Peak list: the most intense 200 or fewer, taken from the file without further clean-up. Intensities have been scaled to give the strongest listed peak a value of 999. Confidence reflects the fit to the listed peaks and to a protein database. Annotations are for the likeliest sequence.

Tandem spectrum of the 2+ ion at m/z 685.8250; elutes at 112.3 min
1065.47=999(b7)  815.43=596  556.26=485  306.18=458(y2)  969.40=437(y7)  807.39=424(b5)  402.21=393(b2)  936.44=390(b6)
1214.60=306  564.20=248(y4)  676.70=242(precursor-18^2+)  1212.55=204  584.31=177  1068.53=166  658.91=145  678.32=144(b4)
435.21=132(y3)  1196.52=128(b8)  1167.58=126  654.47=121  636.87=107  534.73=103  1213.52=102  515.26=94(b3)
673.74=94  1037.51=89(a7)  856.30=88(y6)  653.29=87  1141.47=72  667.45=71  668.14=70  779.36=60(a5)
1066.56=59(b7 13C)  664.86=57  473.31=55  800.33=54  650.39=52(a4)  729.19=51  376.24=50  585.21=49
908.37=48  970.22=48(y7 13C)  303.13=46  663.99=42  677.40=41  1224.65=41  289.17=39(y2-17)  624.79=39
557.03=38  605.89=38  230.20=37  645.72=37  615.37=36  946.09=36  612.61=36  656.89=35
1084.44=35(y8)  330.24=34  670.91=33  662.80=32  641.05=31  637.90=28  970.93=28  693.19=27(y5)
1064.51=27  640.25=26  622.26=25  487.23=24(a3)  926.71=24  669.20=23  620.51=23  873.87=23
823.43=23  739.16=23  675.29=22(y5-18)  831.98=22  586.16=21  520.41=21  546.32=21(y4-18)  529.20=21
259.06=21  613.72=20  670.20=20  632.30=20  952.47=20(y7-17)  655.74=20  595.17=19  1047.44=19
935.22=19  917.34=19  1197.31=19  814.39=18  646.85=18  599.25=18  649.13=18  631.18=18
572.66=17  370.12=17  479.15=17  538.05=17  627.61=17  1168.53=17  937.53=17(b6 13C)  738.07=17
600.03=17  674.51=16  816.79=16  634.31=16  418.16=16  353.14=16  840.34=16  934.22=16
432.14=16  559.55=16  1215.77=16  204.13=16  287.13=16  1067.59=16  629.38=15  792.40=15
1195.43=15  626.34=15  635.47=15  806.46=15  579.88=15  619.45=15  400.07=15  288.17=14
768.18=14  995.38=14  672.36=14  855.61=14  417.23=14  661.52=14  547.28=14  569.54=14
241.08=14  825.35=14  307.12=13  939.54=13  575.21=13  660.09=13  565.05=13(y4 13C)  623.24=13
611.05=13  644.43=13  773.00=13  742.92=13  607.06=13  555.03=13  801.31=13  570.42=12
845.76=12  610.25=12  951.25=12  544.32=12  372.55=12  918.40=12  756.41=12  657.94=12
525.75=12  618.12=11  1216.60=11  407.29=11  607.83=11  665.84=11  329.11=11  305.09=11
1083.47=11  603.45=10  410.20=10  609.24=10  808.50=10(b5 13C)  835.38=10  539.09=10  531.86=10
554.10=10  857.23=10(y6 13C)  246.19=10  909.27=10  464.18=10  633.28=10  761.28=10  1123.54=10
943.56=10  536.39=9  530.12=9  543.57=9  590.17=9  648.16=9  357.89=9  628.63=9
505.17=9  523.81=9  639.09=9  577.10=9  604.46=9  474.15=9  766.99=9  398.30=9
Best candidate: (+229.16)-GDLYEEEMR [very strong]
Mods: a TMT 6/10/11-plex tag on the N-terminus; Molecular formula: C55[13C]4H92N13[15N]O21S; Monoisotopic mass: 1369.6387 Da; Precursor error: -2.4 ppm; Cleavages seen: 8 of 8; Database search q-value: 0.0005; Taxon: Rattus norvegicus; Observed mass: 1369.635 Da; Cleavage: one end was not made by the enzyme; Stretches of unproven order: none

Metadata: The sample was taken from Rattus norvegicus. The sample: strain: Han Wistar (RjHan:WI); time: 12 weeks on diet; diet: CDAA and CSAA animals mixed in one TMT plex. For digestion, trypsin was used. Instrument and fragmentation method: Orbitrap Fusion Lumos, CID. Fragment m/z values are accurate only to about 0.5.